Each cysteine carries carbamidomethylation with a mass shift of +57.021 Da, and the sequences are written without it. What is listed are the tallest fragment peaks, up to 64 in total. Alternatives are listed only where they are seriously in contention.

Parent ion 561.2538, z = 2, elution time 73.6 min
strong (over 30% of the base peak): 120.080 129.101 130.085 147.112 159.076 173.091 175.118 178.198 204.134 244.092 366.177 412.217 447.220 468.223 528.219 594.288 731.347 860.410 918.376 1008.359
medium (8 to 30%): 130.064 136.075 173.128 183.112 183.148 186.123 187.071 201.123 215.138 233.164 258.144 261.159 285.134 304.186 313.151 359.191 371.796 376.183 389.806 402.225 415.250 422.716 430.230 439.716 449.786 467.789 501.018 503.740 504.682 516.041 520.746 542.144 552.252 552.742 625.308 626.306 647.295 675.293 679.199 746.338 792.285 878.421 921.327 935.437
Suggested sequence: DAGFHFAGDGK (99%)
Mods: none | Matched intensity: 53% | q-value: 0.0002 | Protein: Integrin beta-1 (ITGB1, P05556) | Organism: Homo sapiens | Neutral mass: 1120.493 Da | Termini: one end was not made by the enzyme | Stretches of unproven order: G8-D9
Peaks accounted for:
y2	204.134
y1-H2O	129.101
y1	147.112
y7	731.347
imm. F	120.080
a2	159.076
b5	528.219
y6	594.288
y7^2+	366.177
b9	918.376
y8-H2O	860.410
y9^2+	468.223
y5	447.220
y1-NH3	130.085
b3	244.092
b6	675.293
y10^2+	503.740
b2	187.071
y8^2+	439.716
y4	376.183
y8	878.421
y2-H2O	186.123
parent-H2O^2+	552.252
int(FH)	285.134
parent-NH3^2+	552.742
a6	647.295
y9	935.437

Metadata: The sample under study is from Homo sapiens. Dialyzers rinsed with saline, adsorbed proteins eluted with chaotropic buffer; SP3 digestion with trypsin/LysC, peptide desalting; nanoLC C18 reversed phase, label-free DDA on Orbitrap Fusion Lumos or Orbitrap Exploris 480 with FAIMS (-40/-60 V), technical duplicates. Recorded for this sample: material: hemodialysis membrane eluate; clinical group: end stage renal disease; treatment: hemodialysis; extract: chaotropic buffer elution; method: Orbitrap Fusion Lumos. Digested with trypsin. Peptide fragmentation: HCD.